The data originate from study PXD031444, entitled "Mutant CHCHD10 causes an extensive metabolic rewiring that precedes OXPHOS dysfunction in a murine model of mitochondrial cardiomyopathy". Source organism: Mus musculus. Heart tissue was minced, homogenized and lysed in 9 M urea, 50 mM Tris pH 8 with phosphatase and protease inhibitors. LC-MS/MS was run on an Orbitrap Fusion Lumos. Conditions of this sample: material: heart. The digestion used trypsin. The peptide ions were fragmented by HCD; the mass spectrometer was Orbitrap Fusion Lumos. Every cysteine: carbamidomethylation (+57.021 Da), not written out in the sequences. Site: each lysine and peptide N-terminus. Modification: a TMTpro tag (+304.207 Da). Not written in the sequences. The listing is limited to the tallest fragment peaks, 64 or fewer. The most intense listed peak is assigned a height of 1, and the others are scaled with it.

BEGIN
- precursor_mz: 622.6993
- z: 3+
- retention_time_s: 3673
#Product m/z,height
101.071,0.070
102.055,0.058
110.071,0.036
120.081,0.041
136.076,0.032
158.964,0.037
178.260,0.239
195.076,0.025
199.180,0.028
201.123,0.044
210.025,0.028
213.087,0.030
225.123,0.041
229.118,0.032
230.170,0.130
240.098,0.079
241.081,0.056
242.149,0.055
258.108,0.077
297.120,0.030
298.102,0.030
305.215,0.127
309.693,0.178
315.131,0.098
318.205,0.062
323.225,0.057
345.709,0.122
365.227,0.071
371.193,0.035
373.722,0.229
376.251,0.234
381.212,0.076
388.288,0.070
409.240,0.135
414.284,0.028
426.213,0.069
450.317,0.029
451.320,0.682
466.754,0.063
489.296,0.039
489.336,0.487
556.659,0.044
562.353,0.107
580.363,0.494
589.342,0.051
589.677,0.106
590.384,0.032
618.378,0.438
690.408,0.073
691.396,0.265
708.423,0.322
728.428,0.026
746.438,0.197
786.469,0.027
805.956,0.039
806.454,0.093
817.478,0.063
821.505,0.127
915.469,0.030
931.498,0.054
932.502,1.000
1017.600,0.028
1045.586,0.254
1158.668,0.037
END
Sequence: AIEQADLLQEK, probability 99%
Modifications: only the fixed ones; Theoretical neutral mass: 1865.0755 Da; Precursor mass error: +0.3 ppm; Matched intensity: 71%; Protein match: AP complex subunit sigma (Ap1s2, Q8BW87); Location: 133-143; Species: Mus musculus; Residues the ladder does not order: none
Explained peaks: 101.071 is Q immonium, 102.055 is E immonium, 201.123 is int DL-CO, 229.118 is int DL, 240.098 is int EQ-H2O, 242.149 is int LQ, 258.108 is int EQ, 305.215 is cleaved tag, 315.131 is int QAD, 345.709 is y3-H2O^2+, 371.193 is int IEQ, 376.251 is b1, 451.320 is y1, 489.336 is b2, 562.353 is y2-H2O, 580.363 is y2, 590.384 is a3, 618.378 is b3, 690.408 is y3-H2O, 691.396 is y3-NH3, 708.423 is y3, 728.428 is b4-H2O, 746.438 is b4, 817.478 is b5, 821.505 is y4, 915.469 is b6-NH3, 932.502 is b6, 1045.586 is b7, 1158.668 is b8